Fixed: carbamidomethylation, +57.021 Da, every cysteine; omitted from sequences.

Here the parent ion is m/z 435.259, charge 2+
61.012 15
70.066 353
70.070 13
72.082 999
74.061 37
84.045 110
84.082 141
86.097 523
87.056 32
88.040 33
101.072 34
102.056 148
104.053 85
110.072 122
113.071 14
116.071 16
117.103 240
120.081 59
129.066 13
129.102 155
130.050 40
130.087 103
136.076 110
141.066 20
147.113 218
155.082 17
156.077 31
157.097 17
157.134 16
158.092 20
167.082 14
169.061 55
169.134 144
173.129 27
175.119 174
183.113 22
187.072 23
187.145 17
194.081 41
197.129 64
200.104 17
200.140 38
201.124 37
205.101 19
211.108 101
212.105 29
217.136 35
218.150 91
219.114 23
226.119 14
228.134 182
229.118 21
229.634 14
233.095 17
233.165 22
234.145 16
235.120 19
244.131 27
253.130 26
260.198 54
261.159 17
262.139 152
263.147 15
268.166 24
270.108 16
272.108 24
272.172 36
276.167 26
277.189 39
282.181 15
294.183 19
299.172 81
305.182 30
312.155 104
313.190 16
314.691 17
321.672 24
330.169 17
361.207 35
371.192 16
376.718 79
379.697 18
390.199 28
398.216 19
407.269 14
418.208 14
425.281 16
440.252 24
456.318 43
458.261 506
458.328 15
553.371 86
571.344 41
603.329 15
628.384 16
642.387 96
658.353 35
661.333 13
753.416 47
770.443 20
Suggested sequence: VQAIPVDK, 0.99
PTMs: none | Molecular formula: C39H68N10O12 | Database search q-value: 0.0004 | Precursor neutral mass: 868.503 Da | Residues whose order the peaks leave open: none
Fragment matches: 72.082 V immonium, 86.097 L/I immonium, 458.261 y4, 70.066 P immonium, 147.113 y1, 228.134 b2, 129.102 y1-H2O, 262.139 y2, 169.134 internal PV-CO, 84.082 K-NH3 immonium, 84.045 Q-NH3 immonium, 312.155 internal PVD, 130.087 y1-NH3, 211.108 b2-NH3, 642.387 y6, 299.172 b3, 376.718 y7-H2O^2, 197.129 internal PV, 753.416 y7-NH3, 571.344 y5, 200.140 a2, 361.207 y3, 101.072 Q immonium, 88.040 D immonium, 244.131 y2-H2O, 440.252 y4-H2O, 770.443 y7, 200.104 internal QA, 282.181 internal AIP, 229.634 y4^2

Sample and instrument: The digesting enzyme was trypsin. Tandem mass spectra were obtained by HCD.